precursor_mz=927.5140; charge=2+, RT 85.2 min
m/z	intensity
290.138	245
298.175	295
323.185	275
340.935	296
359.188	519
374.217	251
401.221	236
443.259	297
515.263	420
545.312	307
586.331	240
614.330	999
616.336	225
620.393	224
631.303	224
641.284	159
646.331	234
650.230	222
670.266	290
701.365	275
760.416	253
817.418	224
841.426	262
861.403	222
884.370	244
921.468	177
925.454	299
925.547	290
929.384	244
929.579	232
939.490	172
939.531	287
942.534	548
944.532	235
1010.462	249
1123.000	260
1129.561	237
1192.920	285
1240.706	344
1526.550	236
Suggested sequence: [Delta:H(2)C(2)]-FNLNVQAVNVLLDNVR
Estimated probability: 0.40
Other candidates: something unlisted [0.60]
Measured neutral mass: 1853.013 Da
Marked peaks: b5 (614.330), y8 (942.534), b4 (515.263), y11 (1240.706), b3 (401.221), y5 (616.336)

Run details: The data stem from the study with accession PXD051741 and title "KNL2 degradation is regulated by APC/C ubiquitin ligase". Biological source: Arabidopsis thaliana. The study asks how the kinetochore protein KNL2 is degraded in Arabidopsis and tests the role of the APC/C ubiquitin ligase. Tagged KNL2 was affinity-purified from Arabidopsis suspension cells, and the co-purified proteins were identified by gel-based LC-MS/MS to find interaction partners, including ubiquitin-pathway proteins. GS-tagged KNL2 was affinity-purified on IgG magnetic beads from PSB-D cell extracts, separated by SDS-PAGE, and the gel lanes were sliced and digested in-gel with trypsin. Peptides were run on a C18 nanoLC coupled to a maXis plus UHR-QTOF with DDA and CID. The digesting enzyme was trypsin. Tandem mass spectra were obtained on maXis.